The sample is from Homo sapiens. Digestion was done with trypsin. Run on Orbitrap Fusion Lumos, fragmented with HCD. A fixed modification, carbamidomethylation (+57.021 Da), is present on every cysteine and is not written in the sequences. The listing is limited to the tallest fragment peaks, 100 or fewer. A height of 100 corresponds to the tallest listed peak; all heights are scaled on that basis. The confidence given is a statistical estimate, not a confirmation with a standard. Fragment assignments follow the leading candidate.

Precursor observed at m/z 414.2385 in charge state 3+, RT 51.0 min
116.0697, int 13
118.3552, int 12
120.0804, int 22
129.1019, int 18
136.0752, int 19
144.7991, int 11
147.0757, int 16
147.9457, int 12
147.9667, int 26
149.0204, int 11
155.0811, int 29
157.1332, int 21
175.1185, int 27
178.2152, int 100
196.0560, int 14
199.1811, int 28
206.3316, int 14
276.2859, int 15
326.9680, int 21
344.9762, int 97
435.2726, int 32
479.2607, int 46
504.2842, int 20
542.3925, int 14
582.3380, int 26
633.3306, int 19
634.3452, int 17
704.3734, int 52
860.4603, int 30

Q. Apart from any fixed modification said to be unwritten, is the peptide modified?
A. Yes, specifically a diglycine remnant of ubiquitin on K9.

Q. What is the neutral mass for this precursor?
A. It comes to 1239.694 Da, via (m/z − 1.00728) × 3.

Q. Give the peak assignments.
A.
y1 +R	175.1185
y3 +K[GG]S	504.2842
y4 +E	633.3306
y5 +A	704.3734
y7 +GV	860.4603
y8 2+ +P	479.2607

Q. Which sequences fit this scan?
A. IGLPGVAEK[GG]SR
Reliability: very high
Runners-up: none

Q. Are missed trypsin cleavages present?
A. Zero.

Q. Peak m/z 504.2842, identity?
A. Peak at m/z 504.2842, assigned y3: the last 3 residues (KSR), charge 1+.

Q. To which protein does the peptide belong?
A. Exosome complex component RRP46 (EXOSC5, Q9NQT4), residues 84 to 94.

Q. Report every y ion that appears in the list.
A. y1, y3, y4, y5, y7 and y8.